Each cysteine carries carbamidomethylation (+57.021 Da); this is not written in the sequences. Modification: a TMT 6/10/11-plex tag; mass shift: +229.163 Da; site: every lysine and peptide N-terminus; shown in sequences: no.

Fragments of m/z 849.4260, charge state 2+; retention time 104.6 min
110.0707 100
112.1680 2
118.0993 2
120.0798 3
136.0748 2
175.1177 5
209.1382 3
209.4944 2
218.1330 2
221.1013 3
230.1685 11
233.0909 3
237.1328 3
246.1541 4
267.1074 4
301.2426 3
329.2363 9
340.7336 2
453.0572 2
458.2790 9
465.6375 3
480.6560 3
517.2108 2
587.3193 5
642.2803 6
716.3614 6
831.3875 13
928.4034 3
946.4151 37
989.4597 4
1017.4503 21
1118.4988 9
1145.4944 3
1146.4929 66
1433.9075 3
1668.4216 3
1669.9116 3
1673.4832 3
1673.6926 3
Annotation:
- H immonium, 110.0707
- int(HV-CO), 209.1382
- intact tag, 230.1685
- int(HV), 237.1328
- int(EH), 267.1074
- a1, 301.2426
- b1, 329.2363
- b2, 458.2790
- b3, 587.3193
- b9(2+), 642.2803
- b4, 716.3614
- b5, 831.3875
- b6-H2O, 928.4034
- b6, 946.4151
- a7, 989.4597
- b7, 1017.4503
- a8, 1118.4988
- b8, 1146.4929
Peptide call: VEEEDDAEHVLAL 0.99
Mods: only the fixed ones; Precursor mass error: +0.9 ppm; Cleavages seen: 9 of 12; Protein's organism: Homo sapiens; Precursor neutral mass: 1696.837 Da; Specificity: one end was not made by the enzyme; Order not shown by the fragments: V10-L13

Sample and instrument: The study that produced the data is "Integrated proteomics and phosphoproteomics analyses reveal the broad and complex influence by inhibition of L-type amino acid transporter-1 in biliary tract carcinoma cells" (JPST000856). The sample material stems from Homo sapiens. Experimental condition: strain: KKU-213; material: biliary tract cancer cells; extract: whole proteome. Protease for the digest: trypsin. Run on Q Exactive.